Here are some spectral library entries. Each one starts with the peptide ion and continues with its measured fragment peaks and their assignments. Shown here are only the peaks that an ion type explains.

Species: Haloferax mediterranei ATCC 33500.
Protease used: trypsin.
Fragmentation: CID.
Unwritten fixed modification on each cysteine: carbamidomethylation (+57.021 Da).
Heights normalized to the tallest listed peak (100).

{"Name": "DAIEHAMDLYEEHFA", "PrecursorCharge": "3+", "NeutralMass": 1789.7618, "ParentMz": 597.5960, "peaks": [[86.096, 100, "imm L/I"], [87.098, 6, "imm L/I 13C"], [110.072, 22, "imm H"], [120.079, 15, "imm F"], [136.075, 41, "imm Y"], [159.076, 26, "a2"], [187.070, 16, "b2"], [237.123, 6, "y2"], [249.096, 10, "EH-H2O internal"], [267.108, 16, "EH internal"], [374.182, 5, "y3"], [398.170, 11, "y6++"], [442.189, 7, "b8++"], [503.227, 9, "y4"], [566.253, 7, "b5"], [614.257, 10, "y5-H2O"], [632.266, 14, "y5"], [637.293, 8, "b6"], [737.297, 6, "y12-H2O++"], [795.333, 20, "y6"], [802.849, 16, "y13++"], [883.360, 27, "b8"], [996.439, 16, "b9"]]}
Reliability: 99%